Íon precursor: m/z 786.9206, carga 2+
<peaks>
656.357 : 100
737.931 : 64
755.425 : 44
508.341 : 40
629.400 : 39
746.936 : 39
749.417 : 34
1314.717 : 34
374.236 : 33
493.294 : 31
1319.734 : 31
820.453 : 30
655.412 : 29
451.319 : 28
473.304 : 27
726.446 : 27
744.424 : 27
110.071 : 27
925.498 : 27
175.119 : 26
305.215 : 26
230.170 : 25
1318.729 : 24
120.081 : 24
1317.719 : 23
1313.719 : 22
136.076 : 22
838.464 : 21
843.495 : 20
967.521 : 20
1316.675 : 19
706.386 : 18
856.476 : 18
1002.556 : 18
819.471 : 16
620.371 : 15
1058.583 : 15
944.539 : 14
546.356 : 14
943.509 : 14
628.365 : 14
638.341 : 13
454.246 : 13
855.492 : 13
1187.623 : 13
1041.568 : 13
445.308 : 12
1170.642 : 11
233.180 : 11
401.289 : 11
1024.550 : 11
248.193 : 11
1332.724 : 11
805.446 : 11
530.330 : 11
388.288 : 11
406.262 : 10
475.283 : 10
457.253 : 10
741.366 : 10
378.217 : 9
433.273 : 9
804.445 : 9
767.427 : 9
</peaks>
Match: [TMTpro]-S[Phospho]VFEAFGK[TMTpro] (0.99)
Formula: C58[13C]14H112N11[15N]4O21P | Calculated mass: 1571.8246 Da | Matched intensity: 31% | Cleavages seen: 6 of 7 | Protein match: Poly(U)-binding-splicing factor PUF60 (PUF60, Q9UHX1) | Protein positions: 244-251
Peak annotations: 451.319 is y1 | 508.341 is y2 | 655.412 is y3 | 726.446 is y4 | 855.492 is y5 | 1002.556 is y6 | 838.464 is y5-17 | 473.304 is b2-98 | 620.371 is b3-98 | 749.417 is b4-98 | 820.453 is b5-98 | 967.521 is b6-98 | 1024.550 is b7-98 | 737.931 is precursor-98^2 | 120.081 is immonium F | 305.215 is cleaved tag

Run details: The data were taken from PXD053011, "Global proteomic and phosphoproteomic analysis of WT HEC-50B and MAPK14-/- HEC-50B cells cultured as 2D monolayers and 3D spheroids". organism=Homo sapiens. Sample details: strain: HEC-50B; material: cells; time: 12 days culture; extract: phosphopeptides (Fe-NTA enrichment); mixed conditions: wild type and MAPK14 knockout, 2D monolayer and 3D spheroid; fraction: 2. The sample was digested using trypsin. Recorded with HCD fragmentation (instrument: Orbitrap Exploris 480).